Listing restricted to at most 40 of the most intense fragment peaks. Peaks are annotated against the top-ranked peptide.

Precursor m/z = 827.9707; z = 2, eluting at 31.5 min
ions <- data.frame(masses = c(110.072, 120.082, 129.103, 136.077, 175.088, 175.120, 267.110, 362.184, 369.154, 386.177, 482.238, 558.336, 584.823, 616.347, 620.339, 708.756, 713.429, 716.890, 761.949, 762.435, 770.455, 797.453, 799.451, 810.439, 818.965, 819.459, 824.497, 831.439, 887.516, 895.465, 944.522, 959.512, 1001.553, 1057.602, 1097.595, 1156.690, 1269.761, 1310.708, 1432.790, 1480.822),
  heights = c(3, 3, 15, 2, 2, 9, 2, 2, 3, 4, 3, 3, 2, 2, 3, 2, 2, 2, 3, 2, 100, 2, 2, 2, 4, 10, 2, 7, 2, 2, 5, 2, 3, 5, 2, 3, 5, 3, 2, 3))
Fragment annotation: [(770.455, "y15 2+"), (819.459, "prec-NH3 2+"), (175.120, "y1"), (831.439, "y9"), (1057.602, "y11"), (944.522, "y10"), (1269.761, "y13"), (818.965, "prec-H2O 2+"), (386.177, "b3"), (1156.690, "y12"), (558.336, "y6"), (1480.822, "b15"), (761.949, "y15-NH3 2+"), (1310.708, "b13"), (620.339, "b12 2+"), (369.154, "b3-NH3"), (482.238, "b4-NH3"), (824.497, "b7"), (1097.595, "b10"), (584.823, "b11 2+"), (713.429, "y14 2+")]
Interpretation: DNRLVLLGSEAAAVAR
Posterior probability: 99%
Alternatives: none found
Theoretical neutral mass: 1653.9162 Da
Mass error: +6.4 ppm
Bond coverage: 12 of 15
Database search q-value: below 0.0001
Source protein: CoA-binding protein (GFC01_05605, A0A6N7IP32)
Position in protein: 482-497
Order not shown by the fragments: G8-E10, V14-A15

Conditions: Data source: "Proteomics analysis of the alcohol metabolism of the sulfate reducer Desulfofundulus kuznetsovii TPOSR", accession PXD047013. Sample source (organism): Desulfofundulus sp. TPOSR. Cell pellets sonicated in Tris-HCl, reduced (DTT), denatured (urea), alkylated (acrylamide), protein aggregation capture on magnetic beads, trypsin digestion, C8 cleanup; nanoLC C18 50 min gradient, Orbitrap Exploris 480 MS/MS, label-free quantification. Conditions of this sample: strain: TPOSR (DSM 110707); genome: GCF_011393055.1; material: cells; treatment: lactate (20 mM) as electron donor; time: mid-exponential phase. The protease here was trypsin. Instrument: Orbitrap Exploris 480, HCD.